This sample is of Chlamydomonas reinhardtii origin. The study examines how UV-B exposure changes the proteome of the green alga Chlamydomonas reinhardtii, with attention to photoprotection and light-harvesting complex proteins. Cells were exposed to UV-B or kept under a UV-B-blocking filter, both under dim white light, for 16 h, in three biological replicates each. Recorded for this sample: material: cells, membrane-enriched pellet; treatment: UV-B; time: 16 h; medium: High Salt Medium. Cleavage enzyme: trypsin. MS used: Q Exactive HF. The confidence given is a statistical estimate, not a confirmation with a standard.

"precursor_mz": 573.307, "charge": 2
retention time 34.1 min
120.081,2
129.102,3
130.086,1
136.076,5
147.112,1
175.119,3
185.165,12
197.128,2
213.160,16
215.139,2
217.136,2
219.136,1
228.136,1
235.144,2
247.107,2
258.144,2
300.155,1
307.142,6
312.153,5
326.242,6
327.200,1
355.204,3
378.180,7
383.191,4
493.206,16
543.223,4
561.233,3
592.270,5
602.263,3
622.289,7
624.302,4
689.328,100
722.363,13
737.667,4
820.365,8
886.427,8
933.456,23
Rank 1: IVLMPVDAC(+57.02)K
Posterior probability: 0.99
Modified residues: carbamidomethylation on C9
Calculated mass: 1144.5984 Da
Matched intensity: 76%
Protein: Uncharacterized protein (CHLRE_11g467535v5, A8JF47)
Taxon: Chlamydomonas reinhardtii
What each peak is: 147.112 -> y1 | 307.142 -> y2 | 378.180 -> y3 | 493.206 -> y4 | 592.270 -> y5 | 689.328 -> y6 | 820.365 -> y7 | 933.456 -> y8 | 213.160 -> b2 | 326.242 -> b3 | 129.102 -> y1-H2O | 130.086 -> y1-NH3 | 185.165 -> a2 | 197.128 -> internal PV | 312.153 -> internal PVD | 383.191 -> internal PVDA | 543.223 -> internal PVDAC(+57.02)